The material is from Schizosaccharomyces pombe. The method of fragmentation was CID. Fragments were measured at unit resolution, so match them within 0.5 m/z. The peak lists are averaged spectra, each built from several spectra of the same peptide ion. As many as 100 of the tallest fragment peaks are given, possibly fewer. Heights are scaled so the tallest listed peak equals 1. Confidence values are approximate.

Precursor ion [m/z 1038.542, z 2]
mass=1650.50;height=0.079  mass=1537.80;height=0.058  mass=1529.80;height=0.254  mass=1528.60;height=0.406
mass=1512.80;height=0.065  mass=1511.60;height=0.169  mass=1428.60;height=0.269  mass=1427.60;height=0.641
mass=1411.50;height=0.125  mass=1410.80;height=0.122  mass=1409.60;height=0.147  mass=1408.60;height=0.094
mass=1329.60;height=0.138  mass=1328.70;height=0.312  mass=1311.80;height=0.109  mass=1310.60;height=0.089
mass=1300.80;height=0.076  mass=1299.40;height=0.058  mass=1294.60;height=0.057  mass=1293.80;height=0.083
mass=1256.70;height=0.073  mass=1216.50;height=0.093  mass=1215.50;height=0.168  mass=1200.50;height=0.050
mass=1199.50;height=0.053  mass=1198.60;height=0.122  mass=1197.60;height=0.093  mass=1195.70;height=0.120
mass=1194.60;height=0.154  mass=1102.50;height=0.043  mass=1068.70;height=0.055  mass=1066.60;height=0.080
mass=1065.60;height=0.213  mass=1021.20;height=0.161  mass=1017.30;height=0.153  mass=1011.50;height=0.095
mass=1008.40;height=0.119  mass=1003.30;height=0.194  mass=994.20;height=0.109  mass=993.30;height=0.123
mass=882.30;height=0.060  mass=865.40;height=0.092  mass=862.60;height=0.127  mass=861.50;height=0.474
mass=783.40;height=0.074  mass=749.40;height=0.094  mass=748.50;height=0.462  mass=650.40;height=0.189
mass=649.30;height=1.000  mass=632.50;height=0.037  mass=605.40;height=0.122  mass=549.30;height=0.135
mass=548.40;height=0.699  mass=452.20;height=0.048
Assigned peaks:
  649.30 y5
  548.40 y4
  1427.60 b13
  861.50 y7
  748.50 y6
  1528.60 b14
  1328.70 b12
  1428.60 b13 isotope
  1065.60 y9
  1215.50 b11
  1194.60 y10
  1409.60 b13-H2O
  1329.60 b12 isotope
  549.30 y4 isotope
  862.60 y7 isotope
  1198.60 b11-NH3
  1195.70 y10 isotope
  1008.40 y8
  1311.80 b12-NH3
  1011.50 b9
  1408.60 y12
  749.40 y6 isotope
  1216.50 b11 isotope
  1197.60 b11-H2O
  865.40 b8-NH3
  1310.60 b12-H2O
  1293.80 y11
  1066.60 y9 isotope
  1300.80 a12
  783.40 b7
  882.30 b8
  1068.70 b10
  1199.50 b11-NH3 isotope
  632.50 y5-NH3
Suggested sequence: NLAQLQDVEGFIVTPFER
Posterior probability: 99%
Competing matches: none in contention
Modified residues: none; Calculated mass: 2075.0688 Da; Share of listed intensity explained: 76%; Backbone bonds with an ion: 9 of 17; Protein match: Large subunit GTPase 1 (lsg1, Q10190); Taxon: Schizosaccharomyces pombe; Order taken from the database: N1-Q6, P15-R18